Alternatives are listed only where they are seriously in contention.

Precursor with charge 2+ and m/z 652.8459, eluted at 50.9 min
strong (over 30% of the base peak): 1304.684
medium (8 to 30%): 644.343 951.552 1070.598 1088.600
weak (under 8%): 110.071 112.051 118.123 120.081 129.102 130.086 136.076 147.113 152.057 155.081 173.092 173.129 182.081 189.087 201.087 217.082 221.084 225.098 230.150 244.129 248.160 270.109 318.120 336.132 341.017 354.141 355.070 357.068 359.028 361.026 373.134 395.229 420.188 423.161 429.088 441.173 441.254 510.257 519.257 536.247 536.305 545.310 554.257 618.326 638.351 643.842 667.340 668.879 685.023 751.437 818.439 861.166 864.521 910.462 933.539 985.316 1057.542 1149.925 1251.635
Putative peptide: SEHSIIKDFTK, 99%
Modified residues: none | Molecular formula: C58H93N15O19 | Theoretical neutral mass: 1303.6772 Da | Mass error: +0.0 ppm | Intensity explained: 79% | Protein: DNA replication licensing factor MCM5 (MCM5, P33992) | Protein positions: 690-700 | Organism: Homo sapiens
Interpreted peaks: y1 +K 147.11; y2 +T 248.16; y3 +F 395.23; y4 +D 510.26; y5 +K 638.35; y6 +I 751.44; y7 +I 864.52; y8 +S 951.55; y9 +H 1088.60; b2 +SE 217.08; b3 +H 354.14; b4 +S 441.17; b5 +I 554.26; b6 +I 667.34; b8 +KD 910.46; y1-H2O 129.10; y1-NH3 130.09; y2-H2O 230.15; y8-H2O 933.54; y9-H2O 1070.60; b3-H2O 336.13; b4-H2O 423.16; b5-H2O 536.25; a2 189.09; parent-H2O^2+ 643.84; parent 1304.68; int. HS 225.10; int. KD 244.13; imm. H 110.07; imm. F 120.08

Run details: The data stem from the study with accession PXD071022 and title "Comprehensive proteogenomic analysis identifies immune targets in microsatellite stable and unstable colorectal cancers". The sample derives from Homo sapiens. Experimental condition: material: primary tumor tissue (sigmoid colon); clinical group: colon adenocarcinoma; extract: HLA class I peptides (W6/32 immunoprecipitation). Was there a digestion step? No, the peptides were measured without protease treatment. Spectrometer: Orbitrap Ascend.